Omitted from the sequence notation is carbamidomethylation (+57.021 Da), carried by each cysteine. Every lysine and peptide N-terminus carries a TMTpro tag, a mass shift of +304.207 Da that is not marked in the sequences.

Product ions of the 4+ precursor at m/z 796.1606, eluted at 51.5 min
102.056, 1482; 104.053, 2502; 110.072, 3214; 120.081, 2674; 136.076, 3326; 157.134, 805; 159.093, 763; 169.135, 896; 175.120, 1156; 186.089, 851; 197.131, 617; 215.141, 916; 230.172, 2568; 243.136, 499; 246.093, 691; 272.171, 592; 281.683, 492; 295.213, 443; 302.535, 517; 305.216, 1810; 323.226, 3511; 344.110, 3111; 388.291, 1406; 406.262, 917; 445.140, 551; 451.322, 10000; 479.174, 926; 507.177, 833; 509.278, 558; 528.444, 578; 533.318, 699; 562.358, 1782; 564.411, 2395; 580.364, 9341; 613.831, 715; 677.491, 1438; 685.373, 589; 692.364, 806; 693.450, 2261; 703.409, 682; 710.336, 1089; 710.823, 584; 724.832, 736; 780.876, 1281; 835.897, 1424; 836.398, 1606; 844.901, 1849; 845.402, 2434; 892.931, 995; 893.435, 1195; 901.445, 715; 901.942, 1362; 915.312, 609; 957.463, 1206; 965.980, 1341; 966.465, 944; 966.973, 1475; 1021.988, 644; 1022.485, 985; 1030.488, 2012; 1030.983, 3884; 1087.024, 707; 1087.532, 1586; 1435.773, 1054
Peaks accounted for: 451.32 y1 +K, 580.36 y2 +E, 693.45 y3 +L, 780.88 b11(2+), 844.90 b12(2+) +Q, 901.45 b13(2+) +I, 1030.49 b15(2+) +EE, 1087.02 b16(2+) +L, 562.36 y2-H2O, 281.68 y2-H2O(2+), 835.90 b12-H2O(2+), 892.93 b13-NH3(2+), 406.26 a1, 186.09 int(NA), 215.14 int(IE-CO), 243.14 int(IE), 246.09 int(MN), 102.06 imm(E), 104.05 imm(M), 110.07 imm(H), 305.22 whole tag, 836.40 b12-H2O(2+)+i, 845.40 b12(2+)+i, 893.44 b13-NH3(2+)+i, 901.94 b13(2+)+i, 1030.98 b15(2+)+i, 1087.53 b16(2+)+i
Proposed peptide: EDSMVDNSQHLQIEELMNALEK
Est. probability: 90%
Other candidates: none
Molecular formula: C122[13C]14H223N31[15N]4O47S2 | Backbone bonds with an ion: 8 of 21 | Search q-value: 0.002 | Observed mass: 3180.613 Da | Stretches of unproven order: E1-L11, M17-A19

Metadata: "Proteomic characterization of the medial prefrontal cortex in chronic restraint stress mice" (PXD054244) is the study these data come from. Sample species: Mus musculus. Sample conditions: material: medial prefrontal cortex. Proteins were subjected to digestion with trypsin. Instrument = Orbitrap Fusion Lumos.